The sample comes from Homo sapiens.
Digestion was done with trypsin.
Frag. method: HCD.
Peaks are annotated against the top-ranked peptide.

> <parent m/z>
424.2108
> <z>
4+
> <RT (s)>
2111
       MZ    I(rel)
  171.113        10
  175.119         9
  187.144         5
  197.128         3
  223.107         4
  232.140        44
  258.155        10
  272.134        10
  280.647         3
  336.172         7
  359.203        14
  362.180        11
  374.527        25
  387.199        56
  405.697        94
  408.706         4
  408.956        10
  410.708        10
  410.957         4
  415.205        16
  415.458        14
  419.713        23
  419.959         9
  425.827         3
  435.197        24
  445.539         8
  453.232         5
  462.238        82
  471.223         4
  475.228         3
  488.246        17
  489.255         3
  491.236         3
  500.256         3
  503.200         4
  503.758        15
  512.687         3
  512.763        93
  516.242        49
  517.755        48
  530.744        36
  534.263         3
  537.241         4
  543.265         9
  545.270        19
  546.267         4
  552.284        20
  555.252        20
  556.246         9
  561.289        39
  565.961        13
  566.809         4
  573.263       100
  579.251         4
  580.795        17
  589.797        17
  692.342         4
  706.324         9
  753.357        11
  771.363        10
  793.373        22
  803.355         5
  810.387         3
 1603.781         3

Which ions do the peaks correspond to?
mz,ion
573.263,b_5
405.697,y_7++
512.763,y_9++
462.238,y_8++
387.199,b_3
516.242,b_4
232.140,y_2
561.289,y_10++
374.527,y_10+++
419.713,parent-H2O++++
552.284,y_10-H2O++
555.252,b_5-H2O
545.270,a_5
580.795,y_11-H2O++
589.797,y_11++
488.246,a_4
503.758,y_9-H2O++
359.203,a_3
362.180,y_6++
753.357,b_7-H2O
771.363,b_7
258.155,b_2
272.134,y_5-NH3++
175.119,y_1
543.265,y_5-NH3
706.324,y_6-NH3
419.959,parent-NH3++++
453.232,y_8-H2O++
810.387,y_7
280.647,y_5++

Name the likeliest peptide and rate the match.
* RTEEGPTLSYGRDGR (99%)

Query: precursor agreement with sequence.
From the calculated m/z, 424.2118, an error of -2.3 ppm follows.

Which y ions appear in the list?
y1, y2, y5, y6, y7, y8, y9, y10 and y11.

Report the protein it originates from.
Matrin-3 (MATR3, P43243), residues 149 to 163.

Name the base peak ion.
It is b_5 at m/z 573.263: the first 5 residues (RTEEG), charge 1+.